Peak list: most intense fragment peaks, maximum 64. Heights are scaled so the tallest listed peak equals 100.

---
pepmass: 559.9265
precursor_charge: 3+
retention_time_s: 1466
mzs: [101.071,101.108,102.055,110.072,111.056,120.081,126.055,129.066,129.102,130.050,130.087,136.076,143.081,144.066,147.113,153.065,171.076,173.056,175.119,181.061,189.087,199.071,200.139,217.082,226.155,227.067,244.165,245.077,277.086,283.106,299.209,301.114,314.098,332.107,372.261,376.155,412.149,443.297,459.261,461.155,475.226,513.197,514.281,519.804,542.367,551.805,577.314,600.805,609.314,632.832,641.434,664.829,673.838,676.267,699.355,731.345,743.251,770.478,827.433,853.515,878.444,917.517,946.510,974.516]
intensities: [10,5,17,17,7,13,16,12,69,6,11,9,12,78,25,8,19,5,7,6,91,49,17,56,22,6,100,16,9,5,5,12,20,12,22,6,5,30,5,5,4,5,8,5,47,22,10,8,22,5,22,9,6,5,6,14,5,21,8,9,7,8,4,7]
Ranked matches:
  DTDEN(deam)GQM(ox)EVVAKPK - 99%
Molecular formula: C68H112N18O29S
Explained intensity: 76%
Bond coverage: 12 of 14
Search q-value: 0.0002
Protein match: Recombination repair protein 1 (Rrp1, P27864)
Peak labels: 101.071 = imm(Q), 101.108 = imm(K), 102.055 = imm(E), 129.102 = y1-H2O, 130.087 = y1-NH3, 147.113 = y1, 173.056 = int(N(deam)G), 189.087 = a2, 199.071 = b2-H2O, 200.139 = int(AK), 217.082 = b2, 226.155 = y2-H2O, 227.067 = int(DE-H2O), 244.165 = y2, 245.077 = int(DE), 277.086 = int(M(ox)E), 299.209 = int(VAK), 301.114 = int(N(deam)GQ), 314.098 = b3-H2O, 332.107 = b3, 372.261 = y3, 376.155 = int(M(ox)EV), 443.297 = y4, 459.261 = y8(2+), 461.155 = b4, 475.226 = int(M(ox)EVV), 514.281 = y9-H2O(2+), 519.804 = y10-CH4SO(2+), 542.367 = y5, 551.805 = y10(2+), 577.314 = y11-CH4SO(2+), 600.805 = y11-NH3(2+), 609.314 = y11(2+), 641.434 = y6, 664.829 = y12-H2O(2+), 673.838 = y12(2+), 731.345 = y13(2+), 743.251 = b7-H2O, 770.478 = y7, 853.515 = y8-CH4SO, 917.517 = y8

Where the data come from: Organism of origin: Drosophila melanogaster. The proteins had been digested by trypsin. The peptide ions were fragmented by HCD; the mass spectrometer was Q Exactive.